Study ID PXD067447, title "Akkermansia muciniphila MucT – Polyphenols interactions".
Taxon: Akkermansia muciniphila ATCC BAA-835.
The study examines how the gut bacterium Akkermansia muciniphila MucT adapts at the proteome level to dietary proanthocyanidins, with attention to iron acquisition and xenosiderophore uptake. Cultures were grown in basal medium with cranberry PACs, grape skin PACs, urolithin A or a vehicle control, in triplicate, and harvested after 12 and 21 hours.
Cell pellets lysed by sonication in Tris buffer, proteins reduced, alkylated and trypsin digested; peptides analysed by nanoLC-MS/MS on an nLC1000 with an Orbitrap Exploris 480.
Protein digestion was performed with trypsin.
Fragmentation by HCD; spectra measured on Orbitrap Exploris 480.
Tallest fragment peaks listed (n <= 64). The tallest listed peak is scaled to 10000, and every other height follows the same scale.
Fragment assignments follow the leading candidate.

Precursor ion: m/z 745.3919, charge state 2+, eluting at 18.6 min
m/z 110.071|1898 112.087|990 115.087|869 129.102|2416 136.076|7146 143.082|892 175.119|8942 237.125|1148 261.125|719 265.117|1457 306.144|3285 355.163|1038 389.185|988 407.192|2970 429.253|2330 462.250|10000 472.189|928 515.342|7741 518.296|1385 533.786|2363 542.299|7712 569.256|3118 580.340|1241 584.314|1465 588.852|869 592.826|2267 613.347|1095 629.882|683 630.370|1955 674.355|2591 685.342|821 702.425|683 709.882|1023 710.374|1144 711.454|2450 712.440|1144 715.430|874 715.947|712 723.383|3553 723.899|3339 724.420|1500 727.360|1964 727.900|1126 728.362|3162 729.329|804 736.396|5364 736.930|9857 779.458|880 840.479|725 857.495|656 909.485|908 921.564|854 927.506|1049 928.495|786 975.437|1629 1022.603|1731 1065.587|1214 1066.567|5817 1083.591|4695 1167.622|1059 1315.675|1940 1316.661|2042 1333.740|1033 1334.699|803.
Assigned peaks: immonium R-NH3 (112.087), a2 (115.087), immonium Y (136.076), b2 (143.082), y1 (175.119), internal YT-CO (237.125), internal YT (265.117), b3 (306.144), internal PEQ (355.163), b4-H2O (389.185), b4 (407.192), y7 2+ (429.253), y4 (515.342), y9-NH3 2+ (533.786), y9 2+ (542.299), internal PEQVD (569.256), y10-NH3 2+ (584.314), y10 2+ (592.826), y5-NH3 (613.347), y5 (630.370), y11 2+ (674.355), y12 2+ (709.882), precursor-H2O 2+ (736.396), y7-NH3 (840.479), y7 (857.495), b9 (975.437), y9-H2O (1065.587), y9-NH3 (1066.567), y9 (1083.591), y10-NH3 (1167.622), b12 (1315.675)
Sequence: AAYTPEQVDAIRR - 99%
Mods: none | Share of listed intensity explained: 58% | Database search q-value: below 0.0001 | Protein match: Cytochrome c domain-containing protein (Amuc_1876, B2UN79) | Taxon: Akkermansia muciniphila | Order not shown by the fragments: P5-E6, Q7-V8, A10-R12